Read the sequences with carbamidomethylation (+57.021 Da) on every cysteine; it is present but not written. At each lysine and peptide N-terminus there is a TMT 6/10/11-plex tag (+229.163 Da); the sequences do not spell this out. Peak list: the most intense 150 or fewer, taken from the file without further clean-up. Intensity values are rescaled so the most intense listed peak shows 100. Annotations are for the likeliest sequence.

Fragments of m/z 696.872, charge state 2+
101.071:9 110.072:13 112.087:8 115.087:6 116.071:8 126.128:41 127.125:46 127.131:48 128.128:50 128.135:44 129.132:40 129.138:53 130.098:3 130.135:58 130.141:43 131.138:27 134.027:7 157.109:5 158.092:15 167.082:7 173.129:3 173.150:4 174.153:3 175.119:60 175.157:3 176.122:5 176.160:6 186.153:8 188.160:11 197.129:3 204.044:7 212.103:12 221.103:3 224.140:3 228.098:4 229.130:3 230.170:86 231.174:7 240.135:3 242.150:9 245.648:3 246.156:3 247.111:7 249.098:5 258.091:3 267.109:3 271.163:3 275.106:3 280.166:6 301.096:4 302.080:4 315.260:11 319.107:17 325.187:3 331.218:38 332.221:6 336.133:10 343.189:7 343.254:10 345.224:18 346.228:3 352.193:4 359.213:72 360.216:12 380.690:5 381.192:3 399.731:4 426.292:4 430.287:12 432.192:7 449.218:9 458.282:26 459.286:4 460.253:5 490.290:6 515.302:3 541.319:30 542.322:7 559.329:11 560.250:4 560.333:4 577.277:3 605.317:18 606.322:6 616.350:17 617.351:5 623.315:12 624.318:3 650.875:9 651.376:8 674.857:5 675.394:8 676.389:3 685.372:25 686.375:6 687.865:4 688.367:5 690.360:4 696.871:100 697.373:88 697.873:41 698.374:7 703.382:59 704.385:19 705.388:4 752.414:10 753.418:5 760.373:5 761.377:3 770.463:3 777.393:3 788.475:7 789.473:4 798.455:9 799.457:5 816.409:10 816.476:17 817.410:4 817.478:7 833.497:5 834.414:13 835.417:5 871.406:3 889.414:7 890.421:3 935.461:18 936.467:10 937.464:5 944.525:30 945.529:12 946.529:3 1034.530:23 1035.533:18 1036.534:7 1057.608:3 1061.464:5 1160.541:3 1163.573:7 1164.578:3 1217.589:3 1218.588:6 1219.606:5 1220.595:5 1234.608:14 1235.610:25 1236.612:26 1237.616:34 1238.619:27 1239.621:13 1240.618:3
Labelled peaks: -
Putative IDs: unassigned

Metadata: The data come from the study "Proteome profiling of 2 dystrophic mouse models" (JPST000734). In terms of species, the sample is from Mus musculus. Experimental condition: strain: C57BL/6 background; material: tibialis anterior muscle; health: mixed: healthy and Duchenne muscular dystrophy models; time: 80 weeks of age; multiplexed genotypes: wild type, mdx, mdx52 (3 mice each); fraction: IEF fraction 23. The peptides come from proteins digested with trypsin. Mass spectrometer Q Exactive, fragmentation HCD.